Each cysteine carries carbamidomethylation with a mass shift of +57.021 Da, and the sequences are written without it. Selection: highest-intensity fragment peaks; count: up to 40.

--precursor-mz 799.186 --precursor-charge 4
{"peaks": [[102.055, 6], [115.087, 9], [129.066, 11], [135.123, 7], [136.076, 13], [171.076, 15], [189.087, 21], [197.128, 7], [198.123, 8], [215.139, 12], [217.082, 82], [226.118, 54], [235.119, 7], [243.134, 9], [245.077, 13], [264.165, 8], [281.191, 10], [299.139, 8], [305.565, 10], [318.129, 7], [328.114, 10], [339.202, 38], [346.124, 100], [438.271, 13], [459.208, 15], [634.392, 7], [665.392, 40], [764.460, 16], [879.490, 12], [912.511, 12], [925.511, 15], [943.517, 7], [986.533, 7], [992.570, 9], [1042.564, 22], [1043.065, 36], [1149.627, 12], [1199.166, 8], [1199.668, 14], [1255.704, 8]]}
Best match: TDELPQLVTLPHPNLHGPEILDVPSTVQK[+6.0201]
Certainty: 0.90
Alternative assignments: none
Mods: a heavy SILAC label on K29 | Theoretical neutral mass: 3192.7126 Da | Residues whose order the peaks leave open: T1-D2, P5-Q6, T9-L10, P11-H12, P13-I20, P24-V27, Q28-K29
Annotation:
y2: 281.191
y6: 665.392
y7: 764.460
y8: 879.490
y9: 992.570
y17++: 925.511
y19++: 1042.564
y21++: 1149.627
y22++: 1199.166
y23++: 1255.704
y25+++: 912.511
b2: 217.082
b3: 346.124
b4: 459.208
y1-H2O: 135.123
y2-NH3: 264.165
b3-H2O: 328.114
a2: 189.087
a3: 318.129
int(VP): 197.128
int(PQ-CO): 198.123
int(TL): 215.139
int(PQ): 226.118
int(PH): 235.119
int(EL): 243.134
int(DE): 245.077
int(LPQ): 339.202
int(PQLV): 438.271
imm E: 102.055
y19++ 13C: 1043.065
y22++ 13C: 1199.668

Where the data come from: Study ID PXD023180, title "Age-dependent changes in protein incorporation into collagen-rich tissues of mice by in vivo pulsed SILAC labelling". The sample was obtained from Mus musculus. Recorded for this sample: treatment: pulsed SILAC heavy lysine diet. Enzymatic digestion was performed using trypsin. Tandem mass spectra were obtained by HCD.